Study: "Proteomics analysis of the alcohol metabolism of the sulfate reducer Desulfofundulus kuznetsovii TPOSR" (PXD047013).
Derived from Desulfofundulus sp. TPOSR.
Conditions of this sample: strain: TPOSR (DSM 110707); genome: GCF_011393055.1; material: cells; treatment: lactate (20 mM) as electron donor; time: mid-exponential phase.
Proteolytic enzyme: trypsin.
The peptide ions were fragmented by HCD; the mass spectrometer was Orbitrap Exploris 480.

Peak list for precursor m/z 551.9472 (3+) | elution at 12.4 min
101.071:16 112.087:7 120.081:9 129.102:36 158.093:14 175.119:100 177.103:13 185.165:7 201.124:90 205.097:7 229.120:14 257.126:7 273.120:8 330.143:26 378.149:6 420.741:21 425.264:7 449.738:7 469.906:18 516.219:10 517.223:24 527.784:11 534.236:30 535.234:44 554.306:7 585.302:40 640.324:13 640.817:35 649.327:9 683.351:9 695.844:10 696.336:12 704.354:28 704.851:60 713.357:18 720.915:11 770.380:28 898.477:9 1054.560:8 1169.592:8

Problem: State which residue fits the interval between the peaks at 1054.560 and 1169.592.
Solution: That is a gap of 115.032, so it matches asparagine (N) with deamidation (residue mass 115.027).

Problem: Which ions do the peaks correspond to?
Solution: {"imm Q": 101.071, "imm R-NH3": 112.087, "y1-NH3": 158.093, "y1": 175.119, "a2": 201.124, "b2": 229.120, "internal-QQ": 257.126, "y3": 425.264, "y7(2+)": 449.738, "y9(2+)": 527.784, "y4": 554.306, "y10(2+)": 585.302, "y11-H2O(2+)": 640.324, "y11-NH3(2+)": 640.817, "y11(2+)": 649.327, "y5": 683.351, "y12-H2O(2+)": 704.354, "y12-NH3(2+)": 704.851, "y12(2+)": 713.357, "y6": 770.380, "y7": 898.477, "y9": 1054.560, "y10": 1169.592}

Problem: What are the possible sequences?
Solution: DIQQN[Deamidated]GVKSEELHR
Assignment confidence: 99%
Competing matches: nothing close

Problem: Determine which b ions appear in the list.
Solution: b2.

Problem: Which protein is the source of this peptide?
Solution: Predicted Zn-dependent peptidase (SAMN02745219_00318, A0A1M6B6A6, Desulfofundulus thermosubterraneus), residues 321 to 334.